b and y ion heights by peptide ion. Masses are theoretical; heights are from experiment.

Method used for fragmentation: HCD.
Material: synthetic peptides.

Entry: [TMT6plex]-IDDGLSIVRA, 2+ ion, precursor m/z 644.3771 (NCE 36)
246.16  7 (y2)
343.25  21 (b1)
345.22  6 (y3)
458.28  37 (b2)
545.34  8 (y5)
573.31  76 (b3)
599.85  27 (b9++)
630.33  11 (b4)
658.42  5 (y6)
715.45  100 (y7)
743.41  20 (b5)
830.45  76 (b6)
943.53  24 (b7)
945.50  28 (y9)
1042.60  9 (b8)

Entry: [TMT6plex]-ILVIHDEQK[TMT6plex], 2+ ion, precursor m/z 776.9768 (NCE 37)
343.25  79 (b1)
376.28  52 (y1)
443.24  13 (y5++)
456.34  94 (b2)
499.78  3 (y6++)
504.33  28 (y2)
555.41  100 (b3)
633.38  47 (y3)
668.49  41 (b4)
748.40  40 (y4)
805.55  9 (b5)
885.46  66 (y5)
920.58  23 (b6)
998.55  43 (y6)
1049.62  9 (b7)
1097.62  22 (y7)
1177.68  6 (b8)
1210.70  27 (y8)

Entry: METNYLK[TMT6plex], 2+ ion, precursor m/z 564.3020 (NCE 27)
261.09  37 (b2)
362.14  13 (b3)
376.28  94 (y1)
434.26  4 (y5++)
489.36  100 (y2)
498.78  3 (y6++)
639.24  11 (b5)
652.42  40 (y3)
752.33  5 (b6)
766.47  26 (y4)
867.51  24 (y5)

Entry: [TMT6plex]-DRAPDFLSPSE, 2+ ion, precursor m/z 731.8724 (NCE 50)
148.06  15 (y1)
235.09  35 (y2)
332.15  14 (y3)
345.20  28 (b1)
392.71  100 (b5++)
466.25  5 (b6++)
501.30  13 (b2)
572.34  2 (b3)
669.39  3 (b4)
784.42  19 (b5)
931.48  2 (b6)

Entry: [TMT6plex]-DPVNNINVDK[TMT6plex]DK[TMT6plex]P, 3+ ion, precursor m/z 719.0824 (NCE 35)
345.20  84 (b1)
473.33  100 (y2)
530.82  5 (y5++)
541.32  11 (b3)
580.36  5 (y6++)
637.38  11 (y7++)
655.36  11 (b4)
693.92  5 (y8++)
750.94  5 (y9++)
769.40  16 (b5)
807.96  11 (y10++)
841.96  42 (b11++)
882.49  5 (b6)
906.03  47 (y12++)
1060.64  5 (y5)
1210.63  16 (b9)
1273.75  5 (y7)